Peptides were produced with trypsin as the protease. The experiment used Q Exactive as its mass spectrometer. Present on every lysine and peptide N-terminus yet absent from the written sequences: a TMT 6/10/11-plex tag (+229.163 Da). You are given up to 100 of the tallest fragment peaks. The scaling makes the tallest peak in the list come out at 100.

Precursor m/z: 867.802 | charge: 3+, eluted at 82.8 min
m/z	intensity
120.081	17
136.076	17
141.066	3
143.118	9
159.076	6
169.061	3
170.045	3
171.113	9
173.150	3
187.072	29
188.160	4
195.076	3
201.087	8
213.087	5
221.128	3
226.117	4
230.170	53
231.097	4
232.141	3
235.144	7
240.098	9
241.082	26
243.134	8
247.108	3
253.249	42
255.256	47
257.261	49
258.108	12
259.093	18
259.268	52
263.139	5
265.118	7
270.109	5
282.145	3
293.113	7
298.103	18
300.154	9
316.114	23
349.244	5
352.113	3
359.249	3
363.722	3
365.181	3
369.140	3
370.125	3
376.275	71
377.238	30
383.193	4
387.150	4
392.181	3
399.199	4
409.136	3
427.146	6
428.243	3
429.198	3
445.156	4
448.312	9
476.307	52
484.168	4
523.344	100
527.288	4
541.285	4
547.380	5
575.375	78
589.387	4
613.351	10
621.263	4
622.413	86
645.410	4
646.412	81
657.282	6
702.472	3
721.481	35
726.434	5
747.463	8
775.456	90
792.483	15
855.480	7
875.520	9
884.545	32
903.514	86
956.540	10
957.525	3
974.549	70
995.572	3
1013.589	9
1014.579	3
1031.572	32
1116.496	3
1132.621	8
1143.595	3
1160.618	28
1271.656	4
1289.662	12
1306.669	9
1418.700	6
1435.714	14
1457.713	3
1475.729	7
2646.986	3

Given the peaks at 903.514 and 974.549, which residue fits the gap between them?
The interval measures 71.035 and matches alanine (A), residue mass 71.037.

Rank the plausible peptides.
FVVAEQAGEEEGLEYVVFK
Confidence: 99%

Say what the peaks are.
y1 +K 376.275, y2 +F 523.344, y3 +V 622.413, y4 +V 721.481, y5 +Y 884.545, y6 +E 1013.589, b1 +F 377.238, b2 +V 476.307, b3 +V 575.375, b4 +A 646.412, b5 +E 775.456, b6 +Q 903.514, b7 +A 974.549, b8 +G 1031.572, b9 +E 1160.618, b10 +E 1289.662, b11 +E 1418.700, b12 +G 1475.729, y1-NH3 359.249, y6-H2O 995.572, b7-H2O 956.540, b7-NH3 957.525, b9-NH3 1143.595, b10-H2O 1271.656, b12-H2O 1457.713, a1 349.244, a2 448.312, a3 547.380, a5 747.463, a6 875.520, a9 1132.621, int(VA-CO) 143.118, int(GE-CO) 159.076, int(GE-H2O) 169.061, int(VA) 171.113, int(GE) 187.072, int(AE) 201.087, int(EE-CO) 231.097, int(YV-CO) 235.144, int(EQ-H2O) 240.098, int(EE-H2O) 241.082, int(LE) 243.134, int(EQ) 258.108, int(EE) 259.093, int(YV) 263.139, int(EY-CO) 265.118, int(VAE-H2O) 282.145, int(EY) 293.113, int(GEE-H2O) 298.103, int(VAE) 300.154, int(GEE) 316.114, int(AGEE) 387.150, int(EYV) 392.181, int(EEGL) 429.198, int(GEEE) 445.156, Imm-F 120.081, Imm-Y 136.076, intact tag 230.170